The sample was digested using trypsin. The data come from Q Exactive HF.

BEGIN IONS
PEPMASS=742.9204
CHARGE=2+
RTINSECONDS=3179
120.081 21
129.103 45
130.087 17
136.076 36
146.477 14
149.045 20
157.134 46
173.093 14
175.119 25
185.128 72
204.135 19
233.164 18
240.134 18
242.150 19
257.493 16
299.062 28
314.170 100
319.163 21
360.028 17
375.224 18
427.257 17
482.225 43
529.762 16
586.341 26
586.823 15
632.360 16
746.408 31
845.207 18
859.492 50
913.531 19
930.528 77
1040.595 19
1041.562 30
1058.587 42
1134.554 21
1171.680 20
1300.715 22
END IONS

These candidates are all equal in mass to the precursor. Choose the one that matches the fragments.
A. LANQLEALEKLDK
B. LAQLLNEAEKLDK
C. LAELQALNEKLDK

Candidate C. Matches among the b and y ions: 4 for A, 5 for B and 12 for C.

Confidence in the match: 0.99
Labelled peaks:
mz,ion
314.170,b3
930.528,y8
185.128,b2
859.492,y7
157.134,a2
129.103,y1-H2O
1058.587,y9
746.408,y6
1041.562,y9-NH3
586.341,y10²⁺
1300.715,y11
1171.680,y10
242.150,int LQ
375.224,y3
427.257,b4
130.087,y1-NH3
632.360,y5